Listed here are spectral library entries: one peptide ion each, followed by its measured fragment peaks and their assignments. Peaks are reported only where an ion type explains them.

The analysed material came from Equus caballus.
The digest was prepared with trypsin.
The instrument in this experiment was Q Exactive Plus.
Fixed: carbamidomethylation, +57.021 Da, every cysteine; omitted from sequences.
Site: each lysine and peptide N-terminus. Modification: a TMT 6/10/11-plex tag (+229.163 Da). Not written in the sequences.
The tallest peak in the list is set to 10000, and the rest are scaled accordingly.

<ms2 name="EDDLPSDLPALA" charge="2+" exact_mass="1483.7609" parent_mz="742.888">
<m_z>203.139 230.170 282.107 282.181 300.118 331.216 371.228 474.240 589.265 702.350 1001.461 1114.546</m_z>
<ab>2261 9354 2318 1873 2589 2007 2013 1255 7705 7866 10000 3751</ab>
<assignment>"y2" "intact tag" "internal PSD-H2O" "internal LPA" "internal PSD" "a1" "y4" "b2" "b3" "b4" "b7" "b8"</assignment>
</ms2>
Match confidence: 0.99

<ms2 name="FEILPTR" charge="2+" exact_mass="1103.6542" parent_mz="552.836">
<m_z>102.055 112.087 120.081 158.092 175.119 230.170 259.139 349.243 356.192 373.219 377.237 506.281 599.388 619.365 728.432 732.449</m_z>
<ab>1136 891 3258 1479 6638 10000 609 592 1866 915 829 3178 791 2702 651 2316</ab>
<assignment>"Imm-E" "Imm-R-NH3" "Imm-F" "y1-NH3" "y1" "intact tag" "y2-NH3" "a1" "y3-NH3" "y3" "b1" "b2" "y5" "b3" "y6" "b4"</assignment>
</ms2>
Match confidence: 0.98

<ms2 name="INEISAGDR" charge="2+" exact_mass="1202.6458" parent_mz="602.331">
<m_z>112.087 158.092 175.119 230.170 244.092 315.259 330.141 343.253 457.297 558.348 586.339 593.323 618.319 699.422 786.456 861.404</m_z>
<ab>954 1618 7619 10000 1209 1924 980 1565 930 1063 2989 769 1153 1339 1022 1676</ab>
<assignment>"Imm-R-NH3" "y1-NH3" "y1" "intact tag" "internal AGD" "a1" "y3-NH3" "b1" "b2" "a3" "b3" "precursor-H2O²⁺" "y6" "b4" "b5" "y8"</assignment>
</ms2>
Match confidence: 0.99